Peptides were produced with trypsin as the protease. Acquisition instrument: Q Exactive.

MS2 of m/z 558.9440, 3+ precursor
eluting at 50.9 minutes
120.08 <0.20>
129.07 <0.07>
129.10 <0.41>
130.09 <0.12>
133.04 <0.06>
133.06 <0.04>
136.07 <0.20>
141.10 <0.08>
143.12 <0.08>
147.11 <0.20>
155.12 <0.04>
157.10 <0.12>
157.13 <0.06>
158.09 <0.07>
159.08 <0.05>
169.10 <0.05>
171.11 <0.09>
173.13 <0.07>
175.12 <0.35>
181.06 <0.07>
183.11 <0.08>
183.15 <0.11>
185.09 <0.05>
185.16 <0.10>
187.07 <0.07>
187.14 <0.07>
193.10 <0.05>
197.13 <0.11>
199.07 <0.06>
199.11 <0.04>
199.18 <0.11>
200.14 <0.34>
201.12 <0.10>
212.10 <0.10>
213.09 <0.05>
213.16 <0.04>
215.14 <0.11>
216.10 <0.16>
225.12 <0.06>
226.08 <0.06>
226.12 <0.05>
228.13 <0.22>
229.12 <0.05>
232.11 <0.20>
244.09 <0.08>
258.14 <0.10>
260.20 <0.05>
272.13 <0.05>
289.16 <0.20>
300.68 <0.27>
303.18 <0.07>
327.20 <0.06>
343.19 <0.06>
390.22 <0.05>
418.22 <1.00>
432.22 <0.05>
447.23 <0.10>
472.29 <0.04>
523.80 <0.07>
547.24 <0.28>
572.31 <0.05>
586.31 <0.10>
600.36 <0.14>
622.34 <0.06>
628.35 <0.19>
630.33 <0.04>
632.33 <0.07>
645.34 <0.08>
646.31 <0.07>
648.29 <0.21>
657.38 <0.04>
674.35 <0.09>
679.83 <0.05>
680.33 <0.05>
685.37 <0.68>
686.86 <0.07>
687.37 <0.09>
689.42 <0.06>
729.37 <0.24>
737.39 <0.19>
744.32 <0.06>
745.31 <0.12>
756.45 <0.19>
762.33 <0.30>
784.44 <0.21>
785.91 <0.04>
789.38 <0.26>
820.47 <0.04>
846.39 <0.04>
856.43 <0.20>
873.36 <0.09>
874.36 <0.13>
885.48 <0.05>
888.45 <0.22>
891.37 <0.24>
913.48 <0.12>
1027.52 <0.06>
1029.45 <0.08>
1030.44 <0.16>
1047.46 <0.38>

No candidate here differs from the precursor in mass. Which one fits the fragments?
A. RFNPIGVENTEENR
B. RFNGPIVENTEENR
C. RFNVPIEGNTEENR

Which one? A, RFNPIGVENTEENR. Number of matched b and y ions: 15 for A, 12 for B and 8 for C.

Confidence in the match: 0.99
Fragment matches: 175.12 -> y1, 289.16 -> y2, 547.24 -> y4, 648.29 -> y5, 762.33 -> y6, 891.37 -> y7, 1047.46 -> y9, 418.22 -> b3, 258.14 -> b4++, 628.35 -> b5, 685.37 -> b6, 343.19 -> b6++, 784.44 -> b7, 913.48 -> b8, 1027.52 -> b9, 158.09 -> y1-NH3, 272.13 -> y2-NH3, 744.32 -> y6-H2O, 745.31 -> y6-NH3, 873.36 -> y7-H2O, 874.36 -> y7-NH3, 1029.45 -> y9-H2O, 1030.44 -> y9-NH3, 390.22 -> a3, 600.36 -> a5, 657.38 -> a6, 756.45 -> a7, 129.10 -> int(GV-CO), 143.12 -> int(IG-CO), 157.10 -> int(GV), 171.11 -> int(IG), 201.12 -> int(VE-CO), 212.10 -> int(NP), 216.10 -> int(NT), 226.08 -> int(EN-H2O), 229.12 -> int(VE), 244.09 -> int(EN), 120.08 -> Imm-F